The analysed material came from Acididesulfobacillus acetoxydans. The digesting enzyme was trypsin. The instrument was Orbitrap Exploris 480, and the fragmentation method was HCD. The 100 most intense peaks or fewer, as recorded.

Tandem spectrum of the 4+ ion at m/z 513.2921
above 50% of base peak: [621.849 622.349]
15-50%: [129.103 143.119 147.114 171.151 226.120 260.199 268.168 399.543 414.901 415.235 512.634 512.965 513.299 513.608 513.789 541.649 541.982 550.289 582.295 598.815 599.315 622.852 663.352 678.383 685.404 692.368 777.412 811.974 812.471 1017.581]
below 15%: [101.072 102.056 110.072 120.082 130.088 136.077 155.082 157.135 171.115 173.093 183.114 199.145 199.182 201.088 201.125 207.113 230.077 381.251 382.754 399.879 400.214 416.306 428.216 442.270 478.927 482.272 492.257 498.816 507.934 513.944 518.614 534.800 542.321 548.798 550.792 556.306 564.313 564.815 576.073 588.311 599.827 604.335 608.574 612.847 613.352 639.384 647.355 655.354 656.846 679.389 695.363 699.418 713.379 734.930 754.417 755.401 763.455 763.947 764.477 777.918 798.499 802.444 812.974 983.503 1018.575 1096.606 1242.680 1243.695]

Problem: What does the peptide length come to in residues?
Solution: Number of residues: 18.

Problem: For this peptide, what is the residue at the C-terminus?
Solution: K, that is, lysine.

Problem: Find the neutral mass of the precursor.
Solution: 2049.139 Da [(m/z − 1.00728) × 4].

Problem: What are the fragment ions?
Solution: 147.114 y1 | 260.199 y2 | 639.384 y5 | 802.444 y6 | 1017.581 y8 | 1242.680 y10 | 621.849 y10++ | 414.901 y10+++ | 678.383 y11++ | 734.930 y12++ | 763.455 y13++ | 811.974 y14++ | 541.649 y14+++ | 199.145 b2 | 428.216 b4 | 582.295 b6 | 695.363 b7 | 129.103 y1-H2O | 130.088 y1-NH3 | 564.313 y9-H2O++ | 564.815 y9-NH3++ | 612.847 y10-H2O++ | 171.151 a2 | 268.168 int. PGL | 381.251 int. PGLL | 101.072 immonium Q | 102.056 immonium E | 110.072 immonium H | 136.077 immonium Y | 415.235 y10+++ 13C | 541.982 y14+++ 13C | 542.321 y14+++ 13C2 | 613.352 y10-H2O++ 13C | 622.349 y10++ 13C | 622.852 y10++ 13C2 | 812.471 y14++ 13C | 812.974 y14++ 13C2

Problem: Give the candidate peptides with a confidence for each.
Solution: VVDNPGLLPQSKYHLEIK (confidence 99%)

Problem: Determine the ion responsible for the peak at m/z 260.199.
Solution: m/z 260.199, ion y2, the last 2 residues (IK), charge 1+.